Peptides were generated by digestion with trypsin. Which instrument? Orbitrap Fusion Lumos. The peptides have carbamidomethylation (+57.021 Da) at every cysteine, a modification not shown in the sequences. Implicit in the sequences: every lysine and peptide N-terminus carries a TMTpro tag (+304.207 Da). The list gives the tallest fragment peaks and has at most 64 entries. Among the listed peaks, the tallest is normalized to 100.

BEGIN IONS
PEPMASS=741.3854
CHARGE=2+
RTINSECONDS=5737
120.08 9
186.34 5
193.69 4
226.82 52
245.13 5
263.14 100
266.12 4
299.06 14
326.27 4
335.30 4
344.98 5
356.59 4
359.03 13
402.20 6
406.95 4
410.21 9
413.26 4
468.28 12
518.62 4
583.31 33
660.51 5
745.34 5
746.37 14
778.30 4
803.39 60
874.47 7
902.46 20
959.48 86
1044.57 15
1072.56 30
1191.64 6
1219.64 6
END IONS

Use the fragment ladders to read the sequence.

Converting the precursor at m/z 741.3854 (2+) to neutral mass gives 1480.756 Da.

b series | from N-terminus | start H+ (1.007):
b1 468.28: +467.27 = Y with the terminal +304.21
b2 583.31: +115.03 = D
b3 746.37: +163.06 = Y
b4 803.39: +57.02 = G
b5 902.46: +99.07 = V
b6 959.48: +57.02 = G
b7 1072.56: +113.08 = L/I
b8 1219.64: +147.08 = F
Final b -> MH+ less water: 244.11 = a gap consistent with F + P, or L/I + M

The steps fix YDYGVGLF<gap 244.11>, where a mass stands for residues that they leave open. L is written for L/I.

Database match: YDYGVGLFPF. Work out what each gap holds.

The gap of 244.11 is PF, calculated 244.121.
Total: 1480.756 Da calculated, 1480.756 Da from the precursor.

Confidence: 99%
Fragment annotation: 263.14: y2 +PF | 410.21: y3 +F | 468.28: b1 +Y | 583.31: b2 +D | 746.37: b3 +Y | 803.39: b4 +G | 902.46: b5 +V | 959.48: b6 +G | 1072.56: b7 +L | 1219.64: b8 +F | 245.13: y2-H2O | 874.47: a5 | 1044.57: a7 | 1191.64: a8 | 120.08: F immonium